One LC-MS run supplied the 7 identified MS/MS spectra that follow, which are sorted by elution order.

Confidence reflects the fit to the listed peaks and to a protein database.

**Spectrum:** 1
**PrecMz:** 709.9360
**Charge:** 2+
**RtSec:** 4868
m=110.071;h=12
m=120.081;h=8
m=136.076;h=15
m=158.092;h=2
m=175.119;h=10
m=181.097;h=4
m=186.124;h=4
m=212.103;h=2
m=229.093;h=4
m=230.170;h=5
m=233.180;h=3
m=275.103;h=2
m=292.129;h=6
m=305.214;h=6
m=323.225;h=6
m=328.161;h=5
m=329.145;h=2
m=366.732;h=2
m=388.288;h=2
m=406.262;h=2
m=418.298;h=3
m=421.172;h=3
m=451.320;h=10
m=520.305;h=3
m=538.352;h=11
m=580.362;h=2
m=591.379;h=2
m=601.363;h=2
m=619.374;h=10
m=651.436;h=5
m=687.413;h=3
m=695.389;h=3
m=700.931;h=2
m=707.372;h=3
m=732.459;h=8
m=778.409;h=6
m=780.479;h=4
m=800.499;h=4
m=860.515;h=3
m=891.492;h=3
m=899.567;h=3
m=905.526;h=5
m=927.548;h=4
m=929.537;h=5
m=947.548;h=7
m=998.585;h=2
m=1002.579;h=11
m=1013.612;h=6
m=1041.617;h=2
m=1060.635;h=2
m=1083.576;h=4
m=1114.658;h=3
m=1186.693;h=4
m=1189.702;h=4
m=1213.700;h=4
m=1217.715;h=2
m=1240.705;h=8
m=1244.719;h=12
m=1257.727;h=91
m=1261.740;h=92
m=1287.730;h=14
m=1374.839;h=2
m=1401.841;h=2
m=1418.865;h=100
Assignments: 175.119 = y1 | 687.413 = y6 | 800.499 = y7 | 899.567 = y8 | 1013.612 = y9 | 406.262 = b1 | 520.305 = b2 | 619.374 = b3 | 732.459 = b4 | 860.515 = b5 | 947.548 = b6 | 1060.635 = b7 | 158.092 = y1-NH3 | 601.363 = b3-H2O | 929.537 = b6-H2O | 591.379 = a3 | 700.931 = p-H2O++ | 1418.865 = p | 305.214 = tag ion
Best match: (+304.21)-TNVIQSLLAR - 90%
Mods: a TMTpro tag on the N-terminus | Protein: Phosphatidylinositol-3-phosphatase SAC1 (Sacm1l, Q9ES21)

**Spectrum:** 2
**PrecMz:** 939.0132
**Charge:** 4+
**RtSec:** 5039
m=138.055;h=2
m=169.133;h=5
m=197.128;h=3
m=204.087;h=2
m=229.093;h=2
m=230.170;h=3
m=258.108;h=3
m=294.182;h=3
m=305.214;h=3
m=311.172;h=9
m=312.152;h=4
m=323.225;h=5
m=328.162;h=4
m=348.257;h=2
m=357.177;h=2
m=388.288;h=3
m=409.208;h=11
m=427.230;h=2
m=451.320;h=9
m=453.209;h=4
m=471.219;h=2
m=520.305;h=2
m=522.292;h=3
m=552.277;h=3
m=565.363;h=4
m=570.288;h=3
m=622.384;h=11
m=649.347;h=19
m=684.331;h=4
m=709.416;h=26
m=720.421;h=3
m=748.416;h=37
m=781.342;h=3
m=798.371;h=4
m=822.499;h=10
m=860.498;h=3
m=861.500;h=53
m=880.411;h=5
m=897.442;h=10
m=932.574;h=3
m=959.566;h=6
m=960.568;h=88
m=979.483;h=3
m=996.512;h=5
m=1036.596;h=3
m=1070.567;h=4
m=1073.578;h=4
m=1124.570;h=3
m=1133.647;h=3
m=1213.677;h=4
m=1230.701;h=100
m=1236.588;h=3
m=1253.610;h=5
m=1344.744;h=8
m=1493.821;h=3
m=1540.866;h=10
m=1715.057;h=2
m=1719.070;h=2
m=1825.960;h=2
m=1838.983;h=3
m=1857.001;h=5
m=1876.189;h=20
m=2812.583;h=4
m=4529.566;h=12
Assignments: 451.320 = y1 | 565.363 = y2 | 622.384 = y3 | 709.416 = y4 | 822.499 = y5 | 1036.596 = y7 | 1133.647 = y8 | 1230.701 = y9 | 1344.744 = y10 | 1540.866 = y12 | 520.305 = b2 | 649.347 = b3 | 748.416 = b4 | 861.500 = b5 | 960.568 = b6 | 1857.001 = b15 | 1213.677 = y9-NH3 | 1838.983 = b15-H2O | 720.421 = a4 | 932.574 = a6 | 169.133 = internal VP-CO | 197.128 = internal VP | 229.093 = internal NN | 258.108 = internal QE | 294.182 = internal PPV | 311.172 = internal PVN | 328.162 = internal VNN | 357.177 = internal VQE | 409.208 = internal PPVD | 427.230 = internal VNNV | 471.219 = internal PTNGT | 522.292 = internal PPVDI | 570.288 = internal PTNGTV | 305.214 = tag ion
Best match: (+304.21)-TNEVLVPTNGTVNNVVQEPVNPPVDISGNK(+304.21) - 99%
Mods: a TMTpro tag on the N-terminus and a TMTpro tag on K30 | Protein: Proline-rich coiled-coil 2C (Prrc2c, A0ABK0LXS5)

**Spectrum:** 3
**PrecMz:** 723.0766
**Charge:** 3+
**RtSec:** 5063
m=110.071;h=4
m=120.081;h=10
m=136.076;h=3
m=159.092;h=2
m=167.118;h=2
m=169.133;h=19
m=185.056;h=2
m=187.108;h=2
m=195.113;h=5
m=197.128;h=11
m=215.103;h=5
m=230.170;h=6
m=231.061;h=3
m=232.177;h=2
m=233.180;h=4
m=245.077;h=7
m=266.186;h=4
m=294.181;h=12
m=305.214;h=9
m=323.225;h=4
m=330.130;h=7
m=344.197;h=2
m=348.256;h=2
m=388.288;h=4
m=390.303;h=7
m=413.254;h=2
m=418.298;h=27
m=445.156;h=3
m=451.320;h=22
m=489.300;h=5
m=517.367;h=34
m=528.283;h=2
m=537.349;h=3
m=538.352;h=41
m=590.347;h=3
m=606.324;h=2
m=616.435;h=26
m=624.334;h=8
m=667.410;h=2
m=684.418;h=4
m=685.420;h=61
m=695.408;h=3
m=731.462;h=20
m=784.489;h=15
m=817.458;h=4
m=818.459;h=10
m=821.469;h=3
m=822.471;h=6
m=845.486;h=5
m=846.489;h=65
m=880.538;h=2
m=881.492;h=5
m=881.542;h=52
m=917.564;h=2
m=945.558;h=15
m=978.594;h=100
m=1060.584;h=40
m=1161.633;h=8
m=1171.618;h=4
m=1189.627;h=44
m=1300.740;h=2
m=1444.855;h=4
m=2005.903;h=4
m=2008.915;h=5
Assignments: 451.320 = y1 | 538.352 = y2 | 685.420 = y3 | 784.489 = y4 | 881.542 = y5 | 978.594 = y6 | 418.298 = b1 | 517.367 = b2 | 616.435 = b3 | 731.462 = b4 | 846.489 = b5 | 945.558 = b6 | 1060.584 = b7 | 1189.627 = b8 | 667.410 = y3-H2O | 1171.618 = b8-H2O | 390.303 = a1 | 917.564 = a6 | 1161.633 = a8 | 167.118 = internal PP-CO | 169.133 = internal PV-CO | 187.108 = internal VD-CO | 195.113 = internal PP | 197.128 = internal PV | 215.103 = internal VD | 231.061 = internal DD | 245.077 = internal DE | 294.181 = internal PPV | 330.130 = internal VDD | 344.197 = internal PVF | 445.156 = internal DDVD | 528.283 = internal PPVFS | 120.081 = immonium F | 305.214 = tag ion
Best match: (+304.21)-IVVDDVDEPPVFSK(+304.21) - 99%
Mods: a TMTpro tag on the N-terminus and a TMTpro tag on K14 | Protein: Cadherin-6 (Cdh6, P55280)

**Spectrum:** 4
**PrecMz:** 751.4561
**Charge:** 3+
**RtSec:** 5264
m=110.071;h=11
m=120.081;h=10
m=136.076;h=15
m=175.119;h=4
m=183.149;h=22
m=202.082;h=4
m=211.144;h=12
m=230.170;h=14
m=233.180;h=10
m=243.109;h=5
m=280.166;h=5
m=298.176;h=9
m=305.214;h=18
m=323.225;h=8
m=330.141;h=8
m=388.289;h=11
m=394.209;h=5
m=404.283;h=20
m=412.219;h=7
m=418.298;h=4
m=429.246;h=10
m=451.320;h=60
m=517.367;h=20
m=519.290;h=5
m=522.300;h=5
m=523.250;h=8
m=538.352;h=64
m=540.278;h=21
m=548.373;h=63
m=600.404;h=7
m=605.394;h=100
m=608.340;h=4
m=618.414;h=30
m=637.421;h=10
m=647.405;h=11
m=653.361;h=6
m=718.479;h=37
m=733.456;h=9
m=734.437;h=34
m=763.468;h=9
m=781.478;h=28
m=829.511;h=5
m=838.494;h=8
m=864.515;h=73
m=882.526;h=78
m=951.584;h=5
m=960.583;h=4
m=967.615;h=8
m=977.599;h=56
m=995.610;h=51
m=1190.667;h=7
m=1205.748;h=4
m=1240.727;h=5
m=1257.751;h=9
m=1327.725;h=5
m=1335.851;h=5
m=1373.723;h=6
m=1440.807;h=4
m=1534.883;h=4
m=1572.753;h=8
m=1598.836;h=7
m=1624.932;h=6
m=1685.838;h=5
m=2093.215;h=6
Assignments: 451.320 = y1 | 548.373 = y2 | 605.394 = y3 | 718.479 = y4 | 960.583 = y6 | 1257.751 = y9 | 404.283 = b1 | 517.367 = b2 | 618.414 = b3 | 781.478 = b4 | 882.526 = b5 | 995.610 = b6 | 1205.748 = b8 | 1534.883 = b11 | 829.511 = y5-NH3 | 1240.727 = y9-NH3 | 600.404 = b3-H2O | 763.468 = b4-H2O | 864.515 = b5-H2O | 977.599 = b6-H2O | 967.615 = a6 | 183.149 = internal IP-CO | 202.082 = internal SN | 211.144 = internal IP | 243.109 = internal NQ | 280.166 = internal PIS-H2O | 298.176 = internal PIS | 330.141 = internal SNQ | 412.219 = internal PISN | 540.278 = internal PISNQ | 653.361 = internal PISNQL | 136.076 = immonium Y | 305.214 = tag ion
Best match: (+304.21)-VLTYTIPISNQLGPK(+304.21) - 99%
Mods: a TMTpro tag on the N-terminus and a TMTpro tag on K15 | Protein: Protein Aster-A (Gramd1a, Q3KR56)

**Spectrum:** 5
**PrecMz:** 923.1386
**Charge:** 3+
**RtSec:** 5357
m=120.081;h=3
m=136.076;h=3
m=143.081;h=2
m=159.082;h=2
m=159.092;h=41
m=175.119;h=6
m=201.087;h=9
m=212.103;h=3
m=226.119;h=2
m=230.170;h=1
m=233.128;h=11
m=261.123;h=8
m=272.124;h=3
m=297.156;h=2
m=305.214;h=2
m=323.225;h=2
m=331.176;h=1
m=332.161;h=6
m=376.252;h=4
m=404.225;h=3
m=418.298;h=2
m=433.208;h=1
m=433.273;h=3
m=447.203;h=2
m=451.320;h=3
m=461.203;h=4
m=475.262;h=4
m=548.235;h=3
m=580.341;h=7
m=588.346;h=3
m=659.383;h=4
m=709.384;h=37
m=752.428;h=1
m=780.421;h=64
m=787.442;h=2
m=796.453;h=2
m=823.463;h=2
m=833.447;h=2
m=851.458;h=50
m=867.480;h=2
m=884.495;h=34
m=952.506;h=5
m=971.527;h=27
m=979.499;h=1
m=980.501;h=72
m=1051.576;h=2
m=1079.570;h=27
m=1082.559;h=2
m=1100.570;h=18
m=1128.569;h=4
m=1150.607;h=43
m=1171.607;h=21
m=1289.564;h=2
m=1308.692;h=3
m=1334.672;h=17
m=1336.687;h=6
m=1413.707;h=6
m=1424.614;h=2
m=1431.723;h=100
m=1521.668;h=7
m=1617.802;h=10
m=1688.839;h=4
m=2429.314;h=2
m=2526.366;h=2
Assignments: 175.119 = y1 | 404.225 = y4 | 475.262 = y5 | 588.346 = y6 | 659.383 = y7 | 787.442 = y8 | 884.495 = y9 | 971.527 = y10 | 1100.570 = y11 | 1171.607 = y12 | 1334.672 = y13 | 1431.723 = y14 | 1617.802 = y15 | 1688.839 = y16 | 376.252 = b1 | 433.273 = b2 | 580.341 = b3 | 709.384 = b4 | 780.421 = b5 | 851.458 = b6 | 980.501 = b7 | 1079.570 = b8 | 1150.607 = b9 | 1336.687 = b10 | 1082.559 = y11-H2O | 1413.707 = y14-H2O | 833.447 = b6-H2O | 752.428 = a5 | 823.463 = a6 | 952.506 = a7 | 1051.576 = a8 | 1308.692 = a10 | 143.081 = internal AA | 201.087 = internal EA | 226.119 = internal PQ | 233.128 = internal PY-CO | 261.123 = internal PY | 272.124 = internal EAA | 297.156 = internal PQA | 332.161 = internal PYA | 447.203 = internal WPY | 461.203 = internal PYAE | 548.235 = internal PYAES | 120.081 = immonium F | 136.076 = immonium Y | 159.092 = immonium W | 305.214 = tag ion
Best match: (+304.21)-AGFEAAEVAWPYAESPQALASAAR - 99%
Mods: a TMTpro tag on the N-terminus | Protein: Putative hydroxypyruvate isomerase (Hyi, F1LZJ4)

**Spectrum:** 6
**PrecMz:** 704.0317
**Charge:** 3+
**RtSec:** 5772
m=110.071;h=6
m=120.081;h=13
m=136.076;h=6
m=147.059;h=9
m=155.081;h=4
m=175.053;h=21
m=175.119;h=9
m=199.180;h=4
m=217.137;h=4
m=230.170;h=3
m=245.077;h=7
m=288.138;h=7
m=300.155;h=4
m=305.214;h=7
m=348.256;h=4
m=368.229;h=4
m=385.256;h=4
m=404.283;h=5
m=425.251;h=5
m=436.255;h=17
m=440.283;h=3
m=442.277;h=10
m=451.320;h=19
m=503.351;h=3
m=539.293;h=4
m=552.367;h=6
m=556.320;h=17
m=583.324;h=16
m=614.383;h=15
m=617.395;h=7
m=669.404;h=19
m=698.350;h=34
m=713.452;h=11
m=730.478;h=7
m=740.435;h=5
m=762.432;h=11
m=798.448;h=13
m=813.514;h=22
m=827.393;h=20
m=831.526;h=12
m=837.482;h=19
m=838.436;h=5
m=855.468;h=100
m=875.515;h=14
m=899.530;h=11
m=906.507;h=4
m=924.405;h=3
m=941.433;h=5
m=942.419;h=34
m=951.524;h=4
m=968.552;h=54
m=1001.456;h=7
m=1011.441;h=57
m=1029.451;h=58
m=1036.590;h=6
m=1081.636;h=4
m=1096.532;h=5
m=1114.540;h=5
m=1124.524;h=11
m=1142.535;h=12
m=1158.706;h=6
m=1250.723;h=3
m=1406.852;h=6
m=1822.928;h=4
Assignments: 175.119 = y1 | 385.256 = y3 | 442.277 = y4 | 556.320 = y5 | 669.404 = y6 | 798.448 = y7 | 855.468 = y8 | 968.552 = y9 | 1081.636 = y10 | 436.255 = b1 | 583.324 = b2 | 698.350 = b3 | 827.393 = b4 | 942.419 = b5 | 1029.451 = b6 | 1142.535 = b7 | 368.229 = y3-NH3 | 425.251 = y4-NH3 | 539.293 = y5-NH3 | 838.436 = y8-NH3 | 951.524 = y9-NH3 | 924.405 = b5-H2O | 1011.441 = b6-H2O | 1124.524 = b7-H2O | 1001.456 = a6 | 1114.540 = a7 | 155.081 = internal GP | 245.077 = internal DE | 300.155 = internal LGE | 120.081 = immonium F | 305.214 = tag ion
Best match: (+304.21)-MFDEDSILGELNGPLR - 99%
Mods: a TMTpro tag on the N-terminus | Protein: Potassium/sodium hyperpolarization-activated cyclic nucleotide-gated channel 2 (Hcn2, Q9JKA9)

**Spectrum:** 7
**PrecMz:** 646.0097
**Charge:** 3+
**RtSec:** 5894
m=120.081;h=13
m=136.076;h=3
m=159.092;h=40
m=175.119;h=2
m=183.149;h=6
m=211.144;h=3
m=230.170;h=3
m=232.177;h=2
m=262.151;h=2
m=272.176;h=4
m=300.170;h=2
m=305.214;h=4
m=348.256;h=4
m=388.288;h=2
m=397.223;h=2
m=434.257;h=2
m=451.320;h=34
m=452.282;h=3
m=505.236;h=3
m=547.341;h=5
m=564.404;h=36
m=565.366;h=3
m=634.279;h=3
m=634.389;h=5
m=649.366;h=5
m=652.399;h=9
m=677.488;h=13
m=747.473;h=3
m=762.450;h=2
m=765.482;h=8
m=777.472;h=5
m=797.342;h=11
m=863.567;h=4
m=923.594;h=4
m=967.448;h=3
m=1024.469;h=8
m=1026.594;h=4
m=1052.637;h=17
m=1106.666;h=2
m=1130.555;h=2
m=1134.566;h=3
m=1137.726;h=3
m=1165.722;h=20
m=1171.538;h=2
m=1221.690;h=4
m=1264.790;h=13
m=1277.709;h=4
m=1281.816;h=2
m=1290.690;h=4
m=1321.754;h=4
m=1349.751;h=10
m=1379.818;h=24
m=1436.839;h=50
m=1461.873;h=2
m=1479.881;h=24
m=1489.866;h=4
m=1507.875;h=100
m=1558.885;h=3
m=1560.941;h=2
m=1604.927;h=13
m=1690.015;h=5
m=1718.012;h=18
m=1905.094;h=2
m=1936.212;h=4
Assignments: 175.119 = y1 | 262.151 = y2 | 505.236 = y4 | 634.279 = y5 | 797.342 = y6 | 967.448 = y8 | 1024.469 = y9 | 1171.538 = y10 | 452.282 = b1 | 565.366 = b2 | 652.399 = b3 | 765.482 = b4 | 1026.594 = b7 | 634.389 = b3-H2O | 747.473 = b4-H2O | 120.081 = immonium F | 136.076 = immonium Y | 305.214 = tag ion
Best match: (+304.21)-FLSLFGGIYENESR - 90%
Mods: a TMTpro tag on the N-terminus | Protein: Chloride channel protein 2 (Clcn2, P35525)

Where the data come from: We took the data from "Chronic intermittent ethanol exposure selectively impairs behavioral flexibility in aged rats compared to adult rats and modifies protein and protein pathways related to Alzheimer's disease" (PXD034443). Material from Rattus norvegicus was analysed. Conditions of this sample: material: hippocampus; time: aged (70 weeks old at start); tmt mix: ethanol gavage and water gavage rats; fraction: 22. Enzymatic digestion was performed using trypsin. The data come from Q Exactive HF.